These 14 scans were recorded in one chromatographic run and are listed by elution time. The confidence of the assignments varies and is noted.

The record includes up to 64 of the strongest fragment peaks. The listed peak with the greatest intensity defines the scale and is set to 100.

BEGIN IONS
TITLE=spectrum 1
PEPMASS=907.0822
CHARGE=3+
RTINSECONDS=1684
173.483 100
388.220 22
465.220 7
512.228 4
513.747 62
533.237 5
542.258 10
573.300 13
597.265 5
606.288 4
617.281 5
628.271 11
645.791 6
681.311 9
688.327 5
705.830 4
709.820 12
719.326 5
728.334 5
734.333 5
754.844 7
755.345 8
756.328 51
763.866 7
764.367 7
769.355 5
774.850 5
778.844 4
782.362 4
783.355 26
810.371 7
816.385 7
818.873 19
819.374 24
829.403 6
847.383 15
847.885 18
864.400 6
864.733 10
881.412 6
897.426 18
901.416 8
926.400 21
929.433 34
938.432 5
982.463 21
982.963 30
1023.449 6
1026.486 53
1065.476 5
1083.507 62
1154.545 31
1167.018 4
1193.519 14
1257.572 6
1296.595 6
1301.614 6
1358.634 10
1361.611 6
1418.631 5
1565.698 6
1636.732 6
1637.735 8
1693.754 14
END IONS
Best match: none found
Measured neutral mass: 2718.225 Da

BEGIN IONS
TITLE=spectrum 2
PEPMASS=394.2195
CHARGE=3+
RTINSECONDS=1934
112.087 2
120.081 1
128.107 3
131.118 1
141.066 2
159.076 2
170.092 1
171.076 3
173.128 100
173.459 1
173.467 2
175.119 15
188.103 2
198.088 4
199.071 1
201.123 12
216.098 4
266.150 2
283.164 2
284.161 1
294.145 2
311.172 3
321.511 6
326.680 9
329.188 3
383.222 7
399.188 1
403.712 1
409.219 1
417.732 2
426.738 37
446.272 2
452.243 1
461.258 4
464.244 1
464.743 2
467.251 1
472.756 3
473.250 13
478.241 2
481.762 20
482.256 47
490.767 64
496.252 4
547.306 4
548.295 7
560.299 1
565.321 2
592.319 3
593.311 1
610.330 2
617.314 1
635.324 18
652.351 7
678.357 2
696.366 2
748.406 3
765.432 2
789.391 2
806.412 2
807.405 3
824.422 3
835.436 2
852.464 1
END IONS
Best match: SLQSISSFRR, 0.99
Measured neutral mass: 1179.637 Da
Fragment assignments: imm R-NH3 (112.087); imm F (120.081); a2 (173.128); y1 (175.119); int QS-CO (188.103); int QS-H2O (198.088); b2 (201.123); int QS (216.098); y4^2+ (283.164); b3-H2O (311.172); y5^2+ (326.680); y6^2+ (383.222); b4-NH3 (399.188); y7-H2O^2+ (417.732); y7^2+ (426.738); y3-NH3 (461.258); int SSFR (478.241); y8-H2O^2+ (481.762); y8-NH3^2+ (482.256); y8^2+ (490.767); y9^2+ (547.306); y4-NH3 (548.295); y4 (565.321); y5-NH3 (635.324); y5 (652.351); y6-NH3 (748.406); y6 (765.432); y7-NH3 (835.436); y7 (852.464)

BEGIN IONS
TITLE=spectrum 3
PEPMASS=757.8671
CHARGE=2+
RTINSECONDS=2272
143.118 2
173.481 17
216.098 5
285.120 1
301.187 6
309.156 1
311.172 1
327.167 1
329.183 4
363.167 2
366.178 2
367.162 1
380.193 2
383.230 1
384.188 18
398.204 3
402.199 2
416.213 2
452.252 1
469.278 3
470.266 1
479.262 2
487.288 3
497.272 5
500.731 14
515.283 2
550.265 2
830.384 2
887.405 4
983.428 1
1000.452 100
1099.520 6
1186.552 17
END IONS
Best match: unidentified
Measured neutral mass: 1513.720 Da

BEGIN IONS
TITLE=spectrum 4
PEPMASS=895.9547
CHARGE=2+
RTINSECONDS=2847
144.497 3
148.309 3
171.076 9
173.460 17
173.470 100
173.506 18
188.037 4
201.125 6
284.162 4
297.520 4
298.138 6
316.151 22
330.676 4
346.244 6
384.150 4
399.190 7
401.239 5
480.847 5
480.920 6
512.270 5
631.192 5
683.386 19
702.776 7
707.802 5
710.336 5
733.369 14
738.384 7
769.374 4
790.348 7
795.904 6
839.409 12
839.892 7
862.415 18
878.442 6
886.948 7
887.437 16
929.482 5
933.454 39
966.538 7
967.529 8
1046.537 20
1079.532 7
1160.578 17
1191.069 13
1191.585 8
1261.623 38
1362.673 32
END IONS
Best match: ISDLTTNLAEEEEKAK, 0.99
Measured neutral mass: 1789.895 Da
Fragment assignments: b2 (201.125); b3-H2O (298.138); b3 (316.151); y3 (346.244); b5-H2O (512.270); y6 (733.369); y13^2+ (738.384); y14^2+ (795.904); y15^2+ (839.409); y7 (862.415); p-H2O^2+ (886.948); p-NH3^2+ (887.437); b9 (929.482); y8 (933.454); y9 (1046.537); y10 (1160.578); y11 (1261.623); y12 (1362.673)

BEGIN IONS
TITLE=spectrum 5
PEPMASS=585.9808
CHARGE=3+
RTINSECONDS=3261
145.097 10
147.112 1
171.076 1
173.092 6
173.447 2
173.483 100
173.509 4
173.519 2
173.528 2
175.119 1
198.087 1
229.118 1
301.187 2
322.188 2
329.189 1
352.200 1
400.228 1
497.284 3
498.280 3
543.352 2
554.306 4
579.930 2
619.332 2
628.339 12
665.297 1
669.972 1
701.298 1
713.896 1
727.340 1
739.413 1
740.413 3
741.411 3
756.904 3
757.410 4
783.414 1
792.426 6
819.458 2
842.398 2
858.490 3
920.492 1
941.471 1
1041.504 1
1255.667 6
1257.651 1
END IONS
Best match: TAASGIPYHSEVPVSLK, 0.90
Measured neutral mass: 1754.921 Da
Fragment assignments: a2 (145.097); y1 (147.112); b2 (173.092); y9^2+ (498.280); y5 (543.352); y11-H2O^2+ (619.332); y11^2+ (628.339); y14^2+ (756.904); y14^2+ M+1 (757.410); y15-H2O^2+ (783.414); y15^2+ (792.426); y8 (858.490); y11 (1255.667)

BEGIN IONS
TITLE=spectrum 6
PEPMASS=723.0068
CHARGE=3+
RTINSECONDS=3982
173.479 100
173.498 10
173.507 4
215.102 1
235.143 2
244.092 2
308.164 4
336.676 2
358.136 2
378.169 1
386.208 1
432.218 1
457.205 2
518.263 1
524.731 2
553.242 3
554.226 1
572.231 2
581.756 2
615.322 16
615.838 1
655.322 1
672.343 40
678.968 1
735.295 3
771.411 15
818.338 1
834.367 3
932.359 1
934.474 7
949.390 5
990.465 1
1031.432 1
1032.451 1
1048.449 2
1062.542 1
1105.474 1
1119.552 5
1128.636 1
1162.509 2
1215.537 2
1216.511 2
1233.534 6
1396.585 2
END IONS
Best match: NENVDYVDVGGAYVGPTQNR, 0.99
Measured neutral mass: 2165.999 Da
Fragment assignments: int VD (215.102); b2 (244.092); y5^2+ (308.164); y6^2+ (336.676); b3 (358.136); int VDY (378.169); y7^2+ (386.208); b4 (457.205); y4 (518.263); b5-H2O (554.226); b5 (572.231); y5 (615.322); y6-NH3 (655.322); y6 (672.343); b6 (735.295); y7 (771.411); b7 (834.367); b8-NH3 (932.359); y8 (934.474); b8 (949.390); b9-NH3 (1031.432); b9 (1048.449); y10 (1062.542); b10 (1105.474); y11 (1119.552); b11 (1162.509); b12-H2O (1215.537); b12-NH3 (1216.511); b12 (1233.534); b13 (1396.585)

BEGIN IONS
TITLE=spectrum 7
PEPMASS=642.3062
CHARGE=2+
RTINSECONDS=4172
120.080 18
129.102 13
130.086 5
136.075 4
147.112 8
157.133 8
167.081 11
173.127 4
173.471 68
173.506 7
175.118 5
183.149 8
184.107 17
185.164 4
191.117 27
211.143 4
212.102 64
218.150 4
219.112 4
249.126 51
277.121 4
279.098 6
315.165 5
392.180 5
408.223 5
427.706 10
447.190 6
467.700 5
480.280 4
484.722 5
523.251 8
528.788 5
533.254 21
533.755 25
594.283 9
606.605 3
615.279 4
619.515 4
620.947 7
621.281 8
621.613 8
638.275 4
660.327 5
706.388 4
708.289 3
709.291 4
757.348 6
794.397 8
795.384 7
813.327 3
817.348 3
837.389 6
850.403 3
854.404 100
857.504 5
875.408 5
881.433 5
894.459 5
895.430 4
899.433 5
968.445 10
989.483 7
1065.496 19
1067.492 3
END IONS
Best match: AFPNPYADFNK, 0.99
Measured neutral mass: 1282.598 Da
Fragment assignments: imm F (120.080); y1-H2O (129.102); y1-NH3 (130.086); imm Y (136.075); y1 (147.112); a2 (191.117); b2 (219.112); y3 (408.223); y7^2+ (427.706); y8^2+ (484.722); y4 (523.251); y9^2+ (533.254); y9^2+ M+1 (533.755); y5 (594.283); y6 (757.348); y7 (854.404); y8 (968.445); y9 (1065.496)

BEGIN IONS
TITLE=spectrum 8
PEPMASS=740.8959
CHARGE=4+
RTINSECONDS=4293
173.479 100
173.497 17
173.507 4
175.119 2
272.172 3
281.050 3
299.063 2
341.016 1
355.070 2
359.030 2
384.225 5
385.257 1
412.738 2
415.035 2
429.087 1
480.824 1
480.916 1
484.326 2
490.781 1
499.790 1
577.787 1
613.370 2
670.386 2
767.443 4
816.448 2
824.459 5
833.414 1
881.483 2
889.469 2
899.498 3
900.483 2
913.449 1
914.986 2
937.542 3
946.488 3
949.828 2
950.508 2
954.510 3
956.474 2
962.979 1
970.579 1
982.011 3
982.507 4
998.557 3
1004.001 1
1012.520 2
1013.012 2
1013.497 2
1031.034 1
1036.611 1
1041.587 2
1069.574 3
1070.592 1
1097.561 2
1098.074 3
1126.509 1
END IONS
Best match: LGTIRPSSSVANM[Oxidation]NEIHTVLGPGEVLPR, 0.99
Measured neutral mass: 2959.554 Da
Fragment assignments: y1 (175.119); y2 (272.172); y7^2+ (384.225); y3 (385.257); y8^2+ (412.738); y4 (484.326); b10-H2O^2+ (490.781); b10^2+ (499.790); y5 (613.370); y6 (670.386); y7 (767.443); y8 (824.459); b9-H2O (881.483); y16^2+ (889.469); b9 (899.498); y9 (937.542); y17^2+ (946.488); y27^3+ (949.828); b18^2+ (962.979); y18^2+ (982.011); y18^2+ M+1 (982.507); b10 (998.557); b19-NH3^2+ (1004.001); b19^2+ (1012.520); y10 (1036.611); b21^2+ (1097.561)

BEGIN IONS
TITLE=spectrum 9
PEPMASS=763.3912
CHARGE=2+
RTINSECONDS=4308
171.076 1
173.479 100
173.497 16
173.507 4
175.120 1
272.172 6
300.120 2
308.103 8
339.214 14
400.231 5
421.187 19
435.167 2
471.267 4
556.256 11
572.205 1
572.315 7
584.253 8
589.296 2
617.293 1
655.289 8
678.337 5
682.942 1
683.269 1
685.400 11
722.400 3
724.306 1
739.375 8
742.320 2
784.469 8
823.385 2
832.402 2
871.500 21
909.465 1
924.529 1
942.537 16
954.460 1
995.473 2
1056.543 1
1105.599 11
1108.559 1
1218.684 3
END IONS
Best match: VEMVLLVSMAYDR, 0.85; another sequence or form, 0.15
Measured neutral mass: 1524.768 Da
Fragment assignments: y1 (175.120); b5 (572.315); y5 (655.289); b6 (685.400); y6-H2O (724.306); y6 (742.320); b7 (784.469); y7-H2O (823.385); b8 (871.500)

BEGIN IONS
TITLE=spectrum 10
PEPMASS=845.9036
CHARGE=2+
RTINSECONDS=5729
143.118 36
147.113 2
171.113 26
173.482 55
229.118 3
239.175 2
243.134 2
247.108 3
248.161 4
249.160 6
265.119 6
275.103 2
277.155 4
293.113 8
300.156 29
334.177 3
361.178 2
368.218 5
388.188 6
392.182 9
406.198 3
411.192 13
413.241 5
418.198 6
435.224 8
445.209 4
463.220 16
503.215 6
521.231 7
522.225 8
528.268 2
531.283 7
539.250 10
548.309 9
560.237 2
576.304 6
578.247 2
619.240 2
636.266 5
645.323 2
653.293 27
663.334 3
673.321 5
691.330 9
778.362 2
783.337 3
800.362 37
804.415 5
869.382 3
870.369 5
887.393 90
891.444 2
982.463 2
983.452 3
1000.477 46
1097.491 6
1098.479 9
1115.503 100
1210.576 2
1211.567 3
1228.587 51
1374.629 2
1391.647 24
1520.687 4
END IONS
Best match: unknown
Measured neutral mass: 1689.793 Da

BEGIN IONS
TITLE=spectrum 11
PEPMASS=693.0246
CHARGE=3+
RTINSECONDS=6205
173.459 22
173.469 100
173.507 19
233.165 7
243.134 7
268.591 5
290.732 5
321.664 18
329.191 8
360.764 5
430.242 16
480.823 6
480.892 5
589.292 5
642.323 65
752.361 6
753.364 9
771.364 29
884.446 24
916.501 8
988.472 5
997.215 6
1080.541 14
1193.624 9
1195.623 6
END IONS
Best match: FLEAQYLTGGLIEPDTPGR, 0.90
Measured neutral mass: 2076.052 Da
Fragment assignments: a2 (233.165); int LE (243.134); y6^2+ (321.664); y3 (329.191); y4 (430.242); b5 (589.292); y6 (642.323); b6 (752.361); y7-H2O (753.364); y7 (771.364); y8 (884.446); b10 (1080.541); b11 (1193.624)

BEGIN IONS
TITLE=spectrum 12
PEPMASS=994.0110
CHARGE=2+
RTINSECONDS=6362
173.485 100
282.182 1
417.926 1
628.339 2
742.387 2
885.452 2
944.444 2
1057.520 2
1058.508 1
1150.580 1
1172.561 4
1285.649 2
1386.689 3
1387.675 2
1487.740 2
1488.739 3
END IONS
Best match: AFPALTTLDLSDNPGLGER, 0.90
Measured neutral mass: 1986.007 Da
Fragment assignments: y6 (628.339); y7 (742.387); y9 (944.444); y10 (1057.520); y11 (1172.561); y12 (1285.649); y13 (1386.689); y14 (1487.740); y14 M+1 (1488.739)

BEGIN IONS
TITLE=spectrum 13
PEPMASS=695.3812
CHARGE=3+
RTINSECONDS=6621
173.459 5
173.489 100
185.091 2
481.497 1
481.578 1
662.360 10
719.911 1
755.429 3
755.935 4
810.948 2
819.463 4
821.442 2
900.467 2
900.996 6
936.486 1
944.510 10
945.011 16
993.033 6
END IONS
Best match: VPSYQALLRGVFYQTVSR, 0.90
Measured neutral mass: 2083.122 Da
Fragment assignments: y17^3+ (662.360); y12^2+ (719.911); y13^2+ (755.429); y13^2+ M+1 (755.935); y14-NH3^2+ (810.948); y14^2+ (819.463); y7 (900.467); y15^2+ (900.996); y16^2+ (944.510); y16^2+ M+1 (945.011); y17^2+ (993.033)

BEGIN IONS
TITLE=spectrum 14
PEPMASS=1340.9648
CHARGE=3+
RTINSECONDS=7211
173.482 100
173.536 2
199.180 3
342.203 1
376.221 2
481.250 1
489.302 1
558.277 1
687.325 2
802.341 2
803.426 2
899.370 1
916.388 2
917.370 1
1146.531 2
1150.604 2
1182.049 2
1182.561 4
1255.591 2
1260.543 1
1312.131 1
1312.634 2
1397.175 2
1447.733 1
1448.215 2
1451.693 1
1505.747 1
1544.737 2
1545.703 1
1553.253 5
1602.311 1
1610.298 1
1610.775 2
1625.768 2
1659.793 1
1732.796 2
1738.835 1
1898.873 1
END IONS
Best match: LIDSEEDNPNTGLLFASEAHEISSGEDSFLGQELSAAK, 0.90
Measured neutral mass: 4019.873 Da
Fragment assignments: a2 (199.180); b3 (342.203); y4 (376.221); y5 (489.302); b5 (558.277); b6 (687.325); b7 (802.341); y8 (803.426); b8-NH3 (899.370); b8 (916.388); y22^2+ (1146.531); y11 (1150.604); y23^2+ (1182.049); y24^2+ (1255.591); y25^2+ (1312.131); y25^2+ M+1 (1312.634); y27^2+ (1397.175); y28^2+ (1447.733); y14 (1451.693); y30-NH3^2+ (1544.737); y30^2+ (1553.253); y31^2+ (1610.298); y16 (1625.768); y17 (1738.835)

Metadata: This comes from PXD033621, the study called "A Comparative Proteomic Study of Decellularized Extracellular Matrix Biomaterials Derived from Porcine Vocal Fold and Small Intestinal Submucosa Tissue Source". Material from Sus scrofa was analysed. The sample: material: small intestinal submucosa; treatment: decellularized (commercial). Cleaved with trypsin. Tandem mass spectra were obtained on Orbitrap Fusion.